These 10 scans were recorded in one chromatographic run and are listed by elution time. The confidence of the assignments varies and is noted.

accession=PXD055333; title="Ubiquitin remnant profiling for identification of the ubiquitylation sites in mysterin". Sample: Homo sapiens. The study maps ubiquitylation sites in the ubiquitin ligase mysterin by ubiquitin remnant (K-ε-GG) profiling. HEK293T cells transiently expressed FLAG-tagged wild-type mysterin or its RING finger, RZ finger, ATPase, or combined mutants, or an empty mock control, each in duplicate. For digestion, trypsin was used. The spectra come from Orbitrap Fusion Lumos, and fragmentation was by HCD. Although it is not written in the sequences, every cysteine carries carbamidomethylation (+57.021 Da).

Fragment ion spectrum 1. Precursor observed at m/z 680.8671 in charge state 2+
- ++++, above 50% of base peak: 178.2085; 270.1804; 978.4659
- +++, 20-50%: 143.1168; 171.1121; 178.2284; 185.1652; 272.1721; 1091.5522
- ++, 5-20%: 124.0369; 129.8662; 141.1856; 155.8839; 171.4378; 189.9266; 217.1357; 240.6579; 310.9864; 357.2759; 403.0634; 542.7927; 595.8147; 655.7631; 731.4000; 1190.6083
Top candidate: AVVISCAKDGVK[GG] (prob. 45%); alternatively AVVISCAK[GG]DGVK (prob. 35%)
Positional isomers that this scan does not fully resolve.
Marked peaks for the first candidate: 143.1168 [a2], 171.1121 [b2], 270.1804 [b3], 595.8147 [y10²⁺], 731.4000 [y6], 978.4659 [y8], 1091.5522 [y9], 1190.6083 [y10]

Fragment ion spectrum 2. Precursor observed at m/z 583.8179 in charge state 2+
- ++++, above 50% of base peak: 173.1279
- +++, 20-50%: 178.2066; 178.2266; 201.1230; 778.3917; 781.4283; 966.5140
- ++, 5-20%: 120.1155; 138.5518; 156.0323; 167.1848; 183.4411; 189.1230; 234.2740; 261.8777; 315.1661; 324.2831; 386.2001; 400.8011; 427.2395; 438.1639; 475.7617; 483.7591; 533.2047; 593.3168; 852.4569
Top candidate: SINAGGHK[GG]VGL (prob. 70%)
Marked peaks: 173.1279 [a2], 189.1230 [y2], 201.1230 [b2], 315.1661 [b3], 386.2001 [b4], 483.7591 [y9²⁺], 781.4283 [y7], 852.4569 [y8], 966.5140 [y9]

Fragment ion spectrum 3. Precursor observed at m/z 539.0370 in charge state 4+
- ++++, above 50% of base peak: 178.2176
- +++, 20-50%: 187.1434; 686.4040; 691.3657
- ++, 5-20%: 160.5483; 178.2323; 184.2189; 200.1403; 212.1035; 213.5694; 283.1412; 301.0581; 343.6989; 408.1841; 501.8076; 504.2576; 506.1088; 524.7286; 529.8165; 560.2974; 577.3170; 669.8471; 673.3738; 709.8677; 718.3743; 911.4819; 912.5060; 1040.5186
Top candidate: TLK[GG]NFPNAIEHTLQWAR (prob. 90%)
Mods: a diglycine remnant of ubiquitin on K3 | Source protein: Ubiquitin-like modifier-activating enzyme 1 (UBA1, P22314) | Stretches of unproven order: T1-F5, N7-A8, H11-T12, Q14-R17
Marked peaks: 187.1434 [a2], 283.1412 [internal PNA], 504.2576 [internal K[GG]NF], 560.2974 [y4], 577.3170 [y9²⁺], 669.8471 [y11²⁺], 673.3738 [y5], 709.8677 [y12-NH3²⁺], 718.3743 [b5], 911.4819 [y7], 1040.5186 [y8]

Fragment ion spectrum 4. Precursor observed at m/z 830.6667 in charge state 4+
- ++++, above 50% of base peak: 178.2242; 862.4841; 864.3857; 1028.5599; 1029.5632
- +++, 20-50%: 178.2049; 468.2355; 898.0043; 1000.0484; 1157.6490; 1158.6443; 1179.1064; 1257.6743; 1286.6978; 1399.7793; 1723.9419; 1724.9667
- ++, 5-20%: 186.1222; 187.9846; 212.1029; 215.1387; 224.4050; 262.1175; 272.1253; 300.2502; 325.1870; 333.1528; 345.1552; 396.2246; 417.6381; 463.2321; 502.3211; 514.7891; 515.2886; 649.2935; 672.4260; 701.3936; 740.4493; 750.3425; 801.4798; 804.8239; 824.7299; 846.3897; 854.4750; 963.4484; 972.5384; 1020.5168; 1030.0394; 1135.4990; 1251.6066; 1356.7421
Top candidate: YGK[GG]DATNVGDEGGFAPNILENK[GG]EGLELLK (prob. 80%)
Marked peaks: 212.1029 [internal PN], 262.1175 [internal GGF], 272.1253 [internal VGD], 325.1870 [internal PNI], 396.2246 [internal APNI], 463.2321 [b3], 502.3211 [y4], 649.2935 [b5], 672.4260 [y6], 750.3425 [b6], 801.4798 [y7], 862.4841 [y14²⁺], 864.3857 [b7], 898.0043 [y15²⁺], 963.4484 [b8], 1000.0484 [y17²⁺], 1028.5599 [y18²⁺], 1135.4990 [b10], 1157.6490 [y9], 1158.6443 [y9 iso1], 1179.1064 [y21²⁺], 1286.6978 [y10], 1399.7793 [y11], 1723.9419 [y14]

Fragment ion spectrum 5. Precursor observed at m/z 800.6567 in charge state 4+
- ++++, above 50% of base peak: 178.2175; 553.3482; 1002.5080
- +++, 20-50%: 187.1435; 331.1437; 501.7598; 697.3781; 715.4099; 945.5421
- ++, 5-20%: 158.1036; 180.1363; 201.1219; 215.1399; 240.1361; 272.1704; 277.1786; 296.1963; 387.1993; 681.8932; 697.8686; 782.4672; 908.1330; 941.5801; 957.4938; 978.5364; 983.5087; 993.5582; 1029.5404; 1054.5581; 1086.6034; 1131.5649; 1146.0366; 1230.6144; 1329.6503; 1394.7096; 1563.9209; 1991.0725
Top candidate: GLCFPLVK[GG]ACVFGNEPK[GG]ASDEVPLAPR (prob. 35%)
Marked peaks: 272.1704 [y2], 277.1786 [y5²⁺], 331.1437 [b3], 553.3482 [y5], 697.3781 [y12²⁺], 908.1330 [y23³⁺], 983.5087 [y9], 1029.5404 [b8], 1054.5581 [y10]

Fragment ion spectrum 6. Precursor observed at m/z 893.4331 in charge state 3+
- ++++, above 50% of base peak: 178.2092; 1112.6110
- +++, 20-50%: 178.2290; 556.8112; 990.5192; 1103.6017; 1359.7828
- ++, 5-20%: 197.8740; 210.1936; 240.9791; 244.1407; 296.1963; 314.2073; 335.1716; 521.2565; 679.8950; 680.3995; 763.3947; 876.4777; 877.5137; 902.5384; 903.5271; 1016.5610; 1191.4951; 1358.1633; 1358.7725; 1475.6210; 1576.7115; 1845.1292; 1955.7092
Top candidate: EGNDLYHEMIESGVINLK[GG]DATSK isolated at M+1 (prob. 90%)
Mods: a diglycine remnant of ubiquitin on K18 | Source protein: ATP synthase F(1) complex subunit beta, mitochondrial (ATP5F1B, P06576) | Stretches of unproven order: E1-G13, D19-K23
Marked peaks: 521.2565 [y5], 763.3947 [y6], 876.4777 [y7], 990.5192 [y8], 1103.6017 [y9], 1475.6210 [b13]

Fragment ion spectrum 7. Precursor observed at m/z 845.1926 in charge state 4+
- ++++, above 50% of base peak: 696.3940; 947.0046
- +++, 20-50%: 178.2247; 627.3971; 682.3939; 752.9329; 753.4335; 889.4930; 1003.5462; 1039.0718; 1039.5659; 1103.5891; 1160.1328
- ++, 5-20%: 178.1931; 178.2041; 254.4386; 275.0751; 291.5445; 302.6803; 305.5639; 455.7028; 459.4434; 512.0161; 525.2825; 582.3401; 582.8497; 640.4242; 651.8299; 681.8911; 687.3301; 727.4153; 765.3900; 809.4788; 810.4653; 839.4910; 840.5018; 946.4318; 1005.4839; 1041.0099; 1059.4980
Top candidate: K[GG]DGNASGTTLLEALDCILPPTRPTDK[GG]PLR (prob. 35%)
Marked peaks: 627.3971 [y4], 696.3940 [y11²⁺], 752.9329 [y12²⁺], 753.4335 [y12²⁺ iso1], 809.4788 [y13²⁺], 889.4930 [y14²⁺], 946.4318 [b9], 947.0046 [y15²⁺], 1003.5462 [y16²⁺], 1039.0718 [y17²⁺], 1039.5659 [y17²⁺ iso1], 1059.4980 [b10], 1103.5891 [y18²⁺], 1160.1328 [y19²⁺]

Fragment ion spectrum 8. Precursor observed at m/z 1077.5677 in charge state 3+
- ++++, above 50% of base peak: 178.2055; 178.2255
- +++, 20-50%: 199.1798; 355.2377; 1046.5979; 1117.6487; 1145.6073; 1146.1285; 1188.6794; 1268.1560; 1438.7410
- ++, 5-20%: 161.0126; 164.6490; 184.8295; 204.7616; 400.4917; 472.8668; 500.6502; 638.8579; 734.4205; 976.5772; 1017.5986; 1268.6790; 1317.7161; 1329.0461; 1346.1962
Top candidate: IIQGQGVDEPLSETGFK[GG]QAAAAGIFLNNVK isolated at M+1 (prob. 60%)
Marked peaks: 199.1798 [a2], 355.2377 [b3], 734.4205 [y6], 1046.5979 [y10], 1117.6487 [y11], 1145.6073 [y21²⁺], 1188.6794 [y12]

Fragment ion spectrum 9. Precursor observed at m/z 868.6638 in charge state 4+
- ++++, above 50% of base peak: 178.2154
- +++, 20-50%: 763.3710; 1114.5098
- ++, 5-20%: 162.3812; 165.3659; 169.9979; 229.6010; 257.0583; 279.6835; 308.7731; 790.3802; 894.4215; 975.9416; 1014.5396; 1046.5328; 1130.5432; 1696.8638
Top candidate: LM[Oxidation]DLDVEQLGIPEQEYSCVVK[GG]MPSGEFAR isolated at M+1 (prob. 60%)
Marked peaks: 763.3710 [y7], 894.4215 [y8], 1114.5098 [y18²⁺], 1130.5432 [b10]

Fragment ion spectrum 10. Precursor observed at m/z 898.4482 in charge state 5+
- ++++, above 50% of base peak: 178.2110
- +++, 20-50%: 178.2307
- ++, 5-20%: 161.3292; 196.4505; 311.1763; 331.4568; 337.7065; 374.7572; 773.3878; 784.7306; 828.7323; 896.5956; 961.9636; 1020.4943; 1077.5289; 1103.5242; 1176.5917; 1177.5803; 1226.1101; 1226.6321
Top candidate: LGLHQQGSEPSYLDRTEQLQAVLCSTMEK[GG]SVLGGQDQLR isolated at M+2 (prob. 60%)
Marked peaks: 773.3878 [y7], 784.7306 [b21³⁺], 961.9636 [y16²⁺], 1020.4943 [b18²⁺], 1176.5917 [b21²⁺], 1226.1101 [b22²⁺]